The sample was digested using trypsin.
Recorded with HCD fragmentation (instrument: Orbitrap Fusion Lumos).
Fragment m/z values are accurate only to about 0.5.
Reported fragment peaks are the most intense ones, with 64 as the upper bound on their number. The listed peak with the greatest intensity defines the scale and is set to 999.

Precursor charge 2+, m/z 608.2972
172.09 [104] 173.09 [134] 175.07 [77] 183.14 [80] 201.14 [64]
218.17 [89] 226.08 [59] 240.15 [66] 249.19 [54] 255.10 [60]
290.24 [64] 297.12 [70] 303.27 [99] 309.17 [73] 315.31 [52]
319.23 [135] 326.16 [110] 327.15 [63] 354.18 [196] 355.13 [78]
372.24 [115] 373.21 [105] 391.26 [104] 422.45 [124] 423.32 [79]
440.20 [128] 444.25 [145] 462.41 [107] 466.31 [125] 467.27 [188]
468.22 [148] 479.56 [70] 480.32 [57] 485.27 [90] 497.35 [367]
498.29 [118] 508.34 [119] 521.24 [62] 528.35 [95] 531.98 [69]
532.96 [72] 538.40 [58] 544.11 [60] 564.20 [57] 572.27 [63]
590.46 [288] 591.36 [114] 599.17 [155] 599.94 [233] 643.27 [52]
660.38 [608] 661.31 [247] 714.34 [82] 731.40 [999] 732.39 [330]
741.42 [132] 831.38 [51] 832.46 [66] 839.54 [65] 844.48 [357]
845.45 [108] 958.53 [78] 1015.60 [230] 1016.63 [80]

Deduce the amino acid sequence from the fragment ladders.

Precursor: m/z 608.2972; charge: 2+; neutral mass: 1214.580 Da.

The y-ion series, read from the C-terminus, with a start of 19.018 (water plus a proton):
y1 175.07: +156.05 = R
y2 303.27: +128.20 = K/Q
y3 440.20: +136.93 = H
y4 497.35: +57.15 = G
y5 660.38: +163.03 = Y
y6 731.40: +71.02 = A
y7 844.48: +113.08 = L/I
y8 958.53: +114.05 = N
y9 1015.60: +57.07 = G
Last y ion to whole peptide (MH+): 199.99 = tentatively A + E, or C + P, or L/I + S, or T + V, order unknown

b series, read from the N-terminus, beginning at a proton (1.007):
b2 201.14: +200.13 = tentatively A + E, or C + P, or L/I + S, or T + V, order unknown
b4 372.24: +171.10 = tentatively G + N, order unknown
b5 485.27: +113.03 = L/I

Result: <gap 200.13>GNLAYGH(K/Q)R, incomplete where a mass is shown. I and L are not distinguished.

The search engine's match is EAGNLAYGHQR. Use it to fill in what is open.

EA weighs 200.080, for the gap of 200.13.
The whole peptide comes to 1214.579 Da, against 1214.580 measured.

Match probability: 0.99
Peak identities: 731.40 -> y6, 660.38 -> y5, 497.35 -> y4, 844.48 -> y7, 732.39 -> y6 isotope, 661.31 -> y5 isotope, 1015.60 -> y9, 354.18 -> b4-H2O, 467.27 -> b5-H2O, 599.17 -> parent-H2O++, 173.09 -> a2, 440.20 -> y3, 508.34 -> y9++, 498.29 -> y4 isotope, 372.24 -> b4, 845.45 -> y7 isotope, 303.27 -> y2, 528.35 -> a6, 485.27 -> b5, 714.34 -> y6-NH3, 1016.63 -> y9 isotope, 183.14 -> b2-H2O, 958.53 -> y8, 175.07 -> y1, 240.15 -> b3-H2O, 201.14 -> b2, 538.40 -> b6-H2O, 643.27 -> y5-NH3